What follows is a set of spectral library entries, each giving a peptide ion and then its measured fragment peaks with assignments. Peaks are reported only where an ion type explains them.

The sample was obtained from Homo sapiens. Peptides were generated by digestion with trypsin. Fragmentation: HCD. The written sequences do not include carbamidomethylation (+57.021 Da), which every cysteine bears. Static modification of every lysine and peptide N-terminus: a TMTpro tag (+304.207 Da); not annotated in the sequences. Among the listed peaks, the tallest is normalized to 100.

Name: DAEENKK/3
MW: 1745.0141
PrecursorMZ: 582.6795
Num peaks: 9
305.216 24 whole tag
420.243 100 b1
451.323 24 y1
491.280 11 b2
563.859 7 y4(2+)
620.327 15 b3
663.900 17 y6(2+)
749.366 7 b4
863.416 11 b5
Posterior probability: 0.98

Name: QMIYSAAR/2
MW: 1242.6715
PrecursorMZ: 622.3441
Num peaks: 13
112.087 12 imm. R-NH3
136.076 34 imm. Y
158.092 29 y1-NH3
175.119 100 y1
229.130 14 y2-NH3
300.166 12 y3-NH3
305.215 50 whole tag
433.274 30 b1
564.315 47 b2
677.398 45 b3
680.368 37 y6
811.410 22 y7
840.465 14 b4
Posterior probability: 0.99